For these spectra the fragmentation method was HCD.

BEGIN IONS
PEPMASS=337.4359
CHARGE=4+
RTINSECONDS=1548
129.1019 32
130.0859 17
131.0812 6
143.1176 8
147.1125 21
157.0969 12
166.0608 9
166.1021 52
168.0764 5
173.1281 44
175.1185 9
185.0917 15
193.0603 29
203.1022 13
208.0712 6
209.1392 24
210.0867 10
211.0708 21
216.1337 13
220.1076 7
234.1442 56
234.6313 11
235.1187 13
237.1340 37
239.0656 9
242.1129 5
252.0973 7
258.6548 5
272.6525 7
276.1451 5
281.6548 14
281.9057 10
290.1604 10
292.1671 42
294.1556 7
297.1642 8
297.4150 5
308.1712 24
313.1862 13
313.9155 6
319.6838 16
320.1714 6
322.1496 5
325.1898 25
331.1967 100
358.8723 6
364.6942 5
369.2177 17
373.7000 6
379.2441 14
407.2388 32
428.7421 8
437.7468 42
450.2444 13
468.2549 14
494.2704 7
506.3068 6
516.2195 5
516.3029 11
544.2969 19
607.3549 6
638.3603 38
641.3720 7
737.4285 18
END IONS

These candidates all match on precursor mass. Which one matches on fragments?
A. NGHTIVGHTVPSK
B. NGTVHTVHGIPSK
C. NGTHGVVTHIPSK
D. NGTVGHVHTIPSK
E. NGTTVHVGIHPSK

E, peptide NGTTVHVGIHPSK. The number of matched b and y ions is 5 for A, 9 for B, 6 for C, 5 for D and 14 for E.

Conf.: 99%
What each peak is:
  129.1019 y1-H2O
  130.0859 y1-NH3
  147.1125 y1
  157.0969 y3-H2O++
  166.1021 y3++
  185.0917 internal PS
  203.1022 internal TT
  209.1392 internal VH-CO
  216.1337 y2-H2O
  234.1442 y2
  234.6313 y4++
  235.1187 internal HP
  237.1340 internal VH
  292.1671 y8+++
  294.1556 internal HVG
  308.1712 internal GIH
  313.1862 y3-H2O
  319.6838 y6++
  322.1496 internal HPS
  325.1898 y9+++
  331.1967 y3
  358.8723 y10+++
  369.2177 y7++
  407.2388 internal HVGI
  428.7421 y8-H2O++
  437.7468 y8++
  450.2444 y4-H2O
  468.2549 y4
  638.3603 y6
  737.4285 y7